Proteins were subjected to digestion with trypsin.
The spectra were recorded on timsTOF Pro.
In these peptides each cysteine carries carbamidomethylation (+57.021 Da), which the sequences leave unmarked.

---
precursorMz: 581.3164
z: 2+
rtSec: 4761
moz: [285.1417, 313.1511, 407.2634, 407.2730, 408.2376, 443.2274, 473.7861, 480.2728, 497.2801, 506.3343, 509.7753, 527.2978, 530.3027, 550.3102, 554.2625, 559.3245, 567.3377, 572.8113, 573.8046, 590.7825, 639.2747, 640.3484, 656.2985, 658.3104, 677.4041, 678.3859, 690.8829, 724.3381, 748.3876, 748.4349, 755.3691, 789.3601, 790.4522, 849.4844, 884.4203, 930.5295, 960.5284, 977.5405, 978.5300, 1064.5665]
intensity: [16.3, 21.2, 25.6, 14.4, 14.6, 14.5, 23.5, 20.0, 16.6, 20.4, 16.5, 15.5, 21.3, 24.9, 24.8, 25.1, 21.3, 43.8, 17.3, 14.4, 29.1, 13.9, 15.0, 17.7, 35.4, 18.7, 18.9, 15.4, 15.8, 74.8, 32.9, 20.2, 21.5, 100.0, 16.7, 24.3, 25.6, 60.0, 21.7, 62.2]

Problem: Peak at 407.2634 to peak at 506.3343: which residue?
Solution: The difference is 99.0709, which corresponds to valine (V), residue mass 99.0684.

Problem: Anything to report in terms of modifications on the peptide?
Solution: No modifications to list.

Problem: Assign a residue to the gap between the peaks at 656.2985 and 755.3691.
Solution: The residue matching the gap of 99.0706 is valine (V), residue mass 99.0684.

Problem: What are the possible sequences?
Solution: PSQTAGNVFLK (0.99)

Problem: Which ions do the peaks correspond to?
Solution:
mz,ion
407.26,y3
506.33,y4
677.40,y6
748.43,y7
849.48,y8
977.54,y9
1064.57,y10
313.15,b3
656.30,b7
755.37,b8
480.27,y9-18^2+
639.27,b7-17
884.42,b9-18

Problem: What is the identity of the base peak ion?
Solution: m/z: 849.4844 | Ion: y8 | Description: the last 8 residues (TAGNVFLK), charge 1+

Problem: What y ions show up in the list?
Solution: y3, y4, y6, y7, y8, y9 and y10.

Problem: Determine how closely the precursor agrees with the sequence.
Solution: Using the theoretical m/z of 581.3168, one obtains an error of -0.6 ppm.

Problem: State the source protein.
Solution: Ubiquitin-fold modifier 1 (EDS130_LOCUS31279, A0A815EQR3, Adineta ricciae), residues 72 to 82; it is shared, with other genes numbering 9.